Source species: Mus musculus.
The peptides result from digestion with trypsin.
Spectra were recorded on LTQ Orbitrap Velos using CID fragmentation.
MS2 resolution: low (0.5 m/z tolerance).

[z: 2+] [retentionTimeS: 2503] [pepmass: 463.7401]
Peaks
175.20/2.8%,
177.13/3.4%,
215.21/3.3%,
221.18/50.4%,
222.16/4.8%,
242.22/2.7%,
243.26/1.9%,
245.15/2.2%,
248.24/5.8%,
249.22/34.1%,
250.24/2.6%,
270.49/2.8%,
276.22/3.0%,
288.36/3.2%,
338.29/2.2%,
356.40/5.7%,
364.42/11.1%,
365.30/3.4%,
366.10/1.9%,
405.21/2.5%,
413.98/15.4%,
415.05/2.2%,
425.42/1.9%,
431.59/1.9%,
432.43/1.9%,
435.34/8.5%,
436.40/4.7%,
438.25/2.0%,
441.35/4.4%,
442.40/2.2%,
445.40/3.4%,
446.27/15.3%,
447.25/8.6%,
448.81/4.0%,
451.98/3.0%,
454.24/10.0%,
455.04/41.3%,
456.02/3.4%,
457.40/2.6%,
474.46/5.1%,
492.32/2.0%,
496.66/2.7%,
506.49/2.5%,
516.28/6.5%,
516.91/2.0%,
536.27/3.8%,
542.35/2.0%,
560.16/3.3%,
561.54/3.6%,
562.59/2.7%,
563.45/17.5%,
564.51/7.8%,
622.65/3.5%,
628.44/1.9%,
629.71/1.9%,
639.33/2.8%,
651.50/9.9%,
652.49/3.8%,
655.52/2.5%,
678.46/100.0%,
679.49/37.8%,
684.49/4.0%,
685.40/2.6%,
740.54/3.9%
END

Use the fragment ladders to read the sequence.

The neutral mass is 925.466 Da for the 2+ precursor at m/z 463.7401.

The y ions, taken from the C-terminus, build up from water plus a proton (19.018):
y1 175.20: +156.18 = R
y2 288.36: +113.16 = L/I
y3 435.34: +146.98 = F
y4 506.49: +71.15 = A
y5 563.45: +56.96 = G
y6 678.46: +115.01 = D
Subtract the last y ion from the whole peptide (MH+): 248.01 = a gap, perhaps F + T, or M(+15.99) + T

Take a proton (1.007) as the start and read the b series from the N-terminus:
b2 249.22: +248.21 = a gap, perhaps F + T, or M(+15.99) + T
b3 364.42: +115.20 = D
b? 492.32: +127.90 = a gap, perhaps K/Q, or A + G
b? 639.33: +147.01 = F
End of the b ladder to MH+ - H2O: 269.13 = a gap, perhaps L/I + R

Together the steps give [248.21]DGAFLR, with each open stretch written as its mass. L is written for L/I.

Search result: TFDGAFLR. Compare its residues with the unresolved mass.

248.21: TF, 248.116 by calculation
The peptide's calculated mass is 925.466 Da.

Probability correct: 99%
Fragment matches:
| m/z | ion |
|---|---|
| 175.20 | y1+ |
| 288.36 | y2+ |
| 435.34 | y3+ |
| 506.49 | y4+ |
| 563.45 | y5+ |
| 678.46 | y6+ |
| 249.22 | b2+ |
| 364.42 | b3+ |
| 492.32 | b5+ |
| 639.33 | b6+ |
| 221.18 | a2+ |
| 455.04 | precursor-H2O++ |
| 365.30 | b3+ M+1 |
| 564.51 | y5+ M+1 |
| 679.49 | y6+ M+1 |